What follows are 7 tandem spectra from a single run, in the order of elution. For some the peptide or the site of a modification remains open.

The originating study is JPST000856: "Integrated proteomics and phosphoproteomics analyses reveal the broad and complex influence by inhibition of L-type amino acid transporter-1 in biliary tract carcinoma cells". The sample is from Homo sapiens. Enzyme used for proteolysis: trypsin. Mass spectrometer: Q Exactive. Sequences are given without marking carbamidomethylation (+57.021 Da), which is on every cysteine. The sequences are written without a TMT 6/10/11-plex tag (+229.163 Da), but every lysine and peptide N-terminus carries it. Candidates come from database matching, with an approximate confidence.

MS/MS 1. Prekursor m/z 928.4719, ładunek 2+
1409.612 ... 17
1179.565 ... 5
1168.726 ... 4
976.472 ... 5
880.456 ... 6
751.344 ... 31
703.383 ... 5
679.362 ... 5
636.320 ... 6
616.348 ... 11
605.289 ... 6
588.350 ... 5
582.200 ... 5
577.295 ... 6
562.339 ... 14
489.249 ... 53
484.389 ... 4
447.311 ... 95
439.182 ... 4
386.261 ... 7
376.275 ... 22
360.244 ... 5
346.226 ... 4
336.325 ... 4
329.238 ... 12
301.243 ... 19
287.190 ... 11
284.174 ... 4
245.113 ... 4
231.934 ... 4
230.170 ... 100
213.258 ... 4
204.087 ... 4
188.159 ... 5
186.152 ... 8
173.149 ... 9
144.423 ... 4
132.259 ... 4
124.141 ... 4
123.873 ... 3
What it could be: no confident match

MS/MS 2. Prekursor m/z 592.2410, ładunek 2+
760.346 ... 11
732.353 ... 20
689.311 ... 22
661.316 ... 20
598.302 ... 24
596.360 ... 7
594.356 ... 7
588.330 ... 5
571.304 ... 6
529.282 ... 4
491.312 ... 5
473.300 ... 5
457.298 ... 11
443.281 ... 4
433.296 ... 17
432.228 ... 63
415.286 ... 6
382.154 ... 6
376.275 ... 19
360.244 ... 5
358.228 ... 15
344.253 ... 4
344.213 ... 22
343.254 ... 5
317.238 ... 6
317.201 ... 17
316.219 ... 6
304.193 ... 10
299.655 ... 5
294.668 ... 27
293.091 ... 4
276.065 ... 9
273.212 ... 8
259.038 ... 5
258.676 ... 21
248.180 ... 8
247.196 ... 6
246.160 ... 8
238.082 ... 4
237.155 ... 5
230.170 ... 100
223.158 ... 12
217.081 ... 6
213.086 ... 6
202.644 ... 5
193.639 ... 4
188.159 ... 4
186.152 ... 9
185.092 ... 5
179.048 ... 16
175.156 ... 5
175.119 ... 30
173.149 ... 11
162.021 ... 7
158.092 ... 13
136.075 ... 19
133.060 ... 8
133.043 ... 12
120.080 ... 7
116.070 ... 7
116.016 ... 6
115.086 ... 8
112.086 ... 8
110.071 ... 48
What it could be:
- SDPCAMNC (confidence 90%)
Mods: only the fixed ones | Calculated monoisotopic mass: 1182.4671 Da | Precursor error: +0.3 ppm | Share of listed intensity explained: 36% | Source protein: Protein lin-54 homolog (LIN54, Q6MZP7)
Labelled peaks:
immonium C(cam)	133.043
y1	179.048
whole tag	230.170
y2-NH3	276.065
y2	293.091
b1	317.201
b2	432.228
b3	529.282
a4	661.316
b4	689.311
a5	732.353
b5	760.346

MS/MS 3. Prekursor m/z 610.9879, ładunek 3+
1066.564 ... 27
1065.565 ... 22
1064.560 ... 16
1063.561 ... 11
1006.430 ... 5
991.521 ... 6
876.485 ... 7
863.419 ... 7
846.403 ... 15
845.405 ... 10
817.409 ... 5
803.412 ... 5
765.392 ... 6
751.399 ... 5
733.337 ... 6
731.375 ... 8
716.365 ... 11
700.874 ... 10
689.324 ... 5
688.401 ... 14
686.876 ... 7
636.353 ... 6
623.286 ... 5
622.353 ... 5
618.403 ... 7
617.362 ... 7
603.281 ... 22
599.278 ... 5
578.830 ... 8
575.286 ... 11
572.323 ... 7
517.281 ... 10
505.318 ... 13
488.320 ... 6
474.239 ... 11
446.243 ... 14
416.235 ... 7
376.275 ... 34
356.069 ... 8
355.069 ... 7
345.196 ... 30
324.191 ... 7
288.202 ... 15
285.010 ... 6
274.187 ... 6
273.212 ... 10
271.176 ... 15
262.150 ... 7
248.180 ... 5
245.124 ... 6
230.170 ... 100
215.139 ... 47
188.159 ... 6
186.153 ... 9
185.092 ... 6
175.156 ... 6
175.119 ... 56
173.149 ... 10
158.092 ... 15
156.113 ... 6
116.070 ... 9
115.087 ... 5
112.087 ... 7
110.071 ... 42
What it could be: not identified

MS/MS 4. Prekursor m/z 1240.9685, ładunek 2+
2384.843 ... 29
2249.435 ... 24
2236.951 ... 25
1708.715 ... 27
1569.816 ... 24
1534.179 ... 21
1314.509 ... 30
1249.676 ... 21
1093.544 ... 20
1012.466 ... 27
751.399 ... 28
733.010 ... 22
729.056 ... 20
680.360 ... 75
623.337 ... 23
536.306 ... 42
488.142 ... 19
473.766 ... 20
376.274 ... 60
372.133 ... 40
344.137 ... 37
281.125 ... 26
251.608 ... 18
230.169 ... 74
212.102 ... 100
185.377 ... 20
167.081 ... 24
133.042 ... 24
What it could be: no confident match

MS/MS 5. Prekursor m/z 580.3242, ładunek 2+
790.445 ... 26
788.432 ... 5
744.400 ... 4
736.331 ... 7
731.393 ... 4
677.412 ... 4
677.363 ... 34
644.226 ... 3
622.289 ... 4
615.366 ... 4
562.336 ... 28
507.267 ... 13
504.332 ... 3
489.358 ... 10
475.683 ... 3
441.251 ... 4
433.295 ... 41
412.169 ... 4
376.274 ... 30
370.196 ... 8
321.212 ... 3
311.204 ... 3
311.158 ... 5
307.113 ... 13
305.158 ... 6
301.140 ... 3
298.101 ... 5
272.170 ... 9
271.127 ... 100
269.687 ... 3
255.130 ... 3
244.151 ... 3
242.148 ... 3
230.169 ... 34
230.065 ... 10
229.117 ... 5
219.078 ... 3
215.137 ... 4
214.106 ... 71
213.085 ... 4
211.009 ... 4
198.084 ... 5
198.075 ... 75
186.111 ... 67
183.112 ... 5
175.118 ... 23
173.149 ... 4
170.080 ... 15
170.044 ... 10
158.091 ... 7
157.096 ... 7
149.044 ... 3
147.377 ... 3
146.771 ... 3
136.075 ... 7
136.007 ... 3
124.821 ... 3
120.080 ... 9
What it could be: unknown

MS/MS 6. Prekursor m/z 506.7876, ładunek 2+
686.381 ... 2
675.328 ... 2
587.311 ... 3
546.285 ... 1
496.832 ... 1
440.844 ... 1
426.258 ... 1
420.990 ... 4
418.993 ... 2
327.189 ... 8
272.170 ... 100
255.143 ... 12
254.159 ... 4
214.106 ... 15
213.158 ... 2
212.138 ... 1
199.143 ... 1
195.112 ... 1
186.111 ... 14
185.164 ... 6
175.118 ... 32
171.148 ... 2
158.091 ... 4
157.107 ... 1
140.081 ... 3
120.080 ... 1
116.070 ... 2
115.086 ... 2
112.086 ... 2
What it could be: no confident match

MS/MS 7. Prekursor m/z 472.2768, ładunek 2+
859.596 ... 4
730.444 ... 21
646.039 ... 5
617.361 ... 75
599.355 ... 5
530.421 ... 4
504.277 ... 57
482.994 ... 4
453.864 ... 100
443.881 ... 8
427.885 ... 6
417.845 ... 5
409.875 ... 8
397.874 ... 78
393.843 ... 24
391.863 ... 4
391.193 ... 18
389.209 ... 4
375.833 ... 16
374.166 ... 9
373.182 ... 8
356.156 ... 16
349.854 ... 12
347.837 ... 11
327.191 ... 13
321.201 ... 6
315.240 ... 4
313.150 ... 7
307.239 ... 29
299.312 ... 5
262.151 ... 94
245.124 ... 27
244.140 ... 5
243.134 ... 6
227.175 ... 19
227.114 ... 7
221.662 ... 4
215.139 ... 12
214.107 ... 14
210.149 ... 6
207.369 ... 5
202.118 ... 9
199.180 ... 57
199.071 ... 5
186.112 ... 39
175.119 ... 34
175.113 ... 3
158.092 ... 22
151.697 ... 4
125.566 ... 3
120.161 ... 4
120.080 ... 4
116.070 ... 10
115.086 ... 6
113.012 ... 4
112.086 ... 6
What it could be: unassigned